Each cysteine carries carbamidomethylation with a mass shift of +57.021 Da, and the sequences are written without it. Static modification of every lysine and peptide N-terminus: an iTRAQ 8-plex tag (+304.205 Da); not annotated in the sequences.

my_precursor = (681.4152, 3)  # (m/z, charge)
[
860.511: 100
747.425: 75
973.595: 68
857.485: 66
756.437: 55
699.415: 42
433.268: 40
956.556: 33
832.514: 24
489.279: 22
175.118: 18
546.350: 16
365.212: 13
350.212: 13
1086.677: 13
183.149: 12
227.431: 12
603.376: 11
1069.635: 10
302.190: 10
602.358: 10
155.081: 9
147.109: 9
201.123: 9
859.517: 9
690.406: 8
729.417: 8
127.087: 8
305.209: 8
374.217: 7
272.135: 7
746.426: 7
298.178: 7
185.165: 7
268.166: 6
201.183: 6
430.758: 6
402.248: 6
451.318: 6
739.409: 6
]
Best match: QLGSGLLLVTGPLSLNR
Match probability: 99%
Mods: only the fixed ones
Calculated mass: 2041.2202 Da
Matched intensity: 86%
Bond coverage: 15 of 16
Observed mass: 2041.224 Da
Residues whose order the peaks leave open: L15-N16
Peak labels:
[
860.511: 100 <b6+>
747.425: 75 <b5+>
973.595: 68 <b7+>
857.485: 66 <y8+>
756.437: 55 <y7+>
699.415: 42 <y6+>
433.268: 40 <b1+>
956.556: 33 <y9+>
832.514: 24 <a6+>
489.279: 22 <y4+>
175.118: 18 <y1+>
546.350: 16 <b2+>
365.212: 13 <unknown>
350.212: 13 <y6++>
1086.677: 13 <b8+>
183.149: 12 <unknown>
227.431: 12 <unknown>
603.376: 11 <b3+>
1069.635: 10 <y10+>
302.190: 10 <unknown>
602.358: 10 <y5+>
155.081: 9 <int GP>
147.109: 9 <unknown>
201.123: 9 <int VT>
859.517: 9 <unknown>
690.406: 8 <b4+>
729.417: 8 <b5-H2O+>
127.087: 8 <int GP-CO>
305.209: 8 <unknown>
374.217: 7 <unknown>
272.135: 7 <y2-NH3+>
746.426: 7 <unknown>
298.178: 7 <int PLS>
185.165: 7 <unknown>
268.166: 6 <int GPL>
201.183: 6 <unknown>
430.758: 6 <unknown>
402.248: 6 <y3+>
451.318: 6 <unknown>
739.409: 6 <y7-NH3+>
]

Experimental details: The sample analysed here came from Capra hircus. The sample: strain: Anhui white goat; material: ovary; itraq mix: prepubertal and pubertal ovaries. Digestion: trypsin. MS/MS acquired on Q Exactive HF.